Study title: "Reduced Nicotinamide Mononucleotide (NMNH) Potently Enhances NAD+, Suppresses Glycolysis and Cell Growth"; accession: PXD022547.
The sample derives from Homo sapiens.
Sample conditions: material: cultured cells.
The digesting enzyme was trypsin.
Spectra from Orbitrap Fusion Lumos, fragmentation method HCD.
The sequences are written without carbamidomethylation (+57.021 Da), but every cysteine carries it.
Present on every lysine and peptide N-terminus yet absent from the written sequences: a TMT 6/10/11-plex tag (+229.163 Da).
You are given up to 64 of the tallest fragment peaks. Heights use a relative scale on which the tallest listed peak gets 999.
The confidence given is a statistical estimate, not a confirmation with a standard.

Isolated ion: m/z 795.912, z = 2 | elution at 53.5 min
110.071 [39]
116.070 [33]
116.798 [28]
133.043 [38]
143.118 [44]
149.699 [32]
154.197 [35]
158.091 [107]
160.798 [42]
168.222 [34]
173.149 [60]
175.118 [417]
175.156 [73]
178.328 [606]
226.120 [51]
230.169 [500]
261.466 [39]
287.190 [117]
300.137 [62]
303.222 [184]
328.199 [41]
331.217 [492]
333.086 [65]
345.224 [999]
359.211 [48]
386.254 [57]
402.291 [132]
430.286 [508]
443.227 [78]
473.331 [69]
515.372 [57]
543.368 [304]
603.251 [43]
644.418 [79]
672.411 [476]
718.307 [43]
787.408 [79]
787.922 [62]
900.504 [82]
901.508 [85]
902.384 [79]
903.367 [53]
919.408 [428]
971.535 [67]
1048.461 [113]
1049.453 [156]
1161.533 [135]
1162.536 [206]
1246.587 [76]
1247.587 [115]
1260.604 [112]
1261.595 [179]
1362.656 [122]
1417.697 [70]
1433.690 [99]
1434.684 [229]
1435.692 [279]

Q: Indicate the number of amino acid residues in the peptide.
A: The peptide has 12 residues.

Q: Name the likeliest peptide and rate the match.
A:
1. TVIEPMACDGLR	99%

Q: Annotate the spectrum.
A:
mz,ion
133.04,immonium C(cam)
158.09,y1-17
175.12,y1
230.17,cleaved tag
300.14,int. PMA
303.22,a1
328.20,y3-17
331.22,b1
333.09,int. CDG
345.22,y3
402.29,a2
430.29,b2
443.23,y4-17
515.37,a3
543.37,b3
603.25,y5-17
644.42,a4
672.41,b4
900.50,b6
901.51,b6 13C
902.38,y8-17
919.41,y8
971.54,b7
1161.53,y10
1246.59,b9
1247.59,b9 13C
1260.60,y11

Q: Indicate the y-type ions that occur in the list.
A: y1, y3, y8, y10 and y11.

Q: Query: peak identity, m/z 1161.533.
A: That's y10 at m/z 1161.533, in other words the last 10 residues (IEPMACDGLR), charge 1+.

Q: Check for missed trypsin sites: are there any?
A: No, none.

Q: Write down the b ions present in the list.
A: b1, b2, b3, b4, b6, b7 and b9.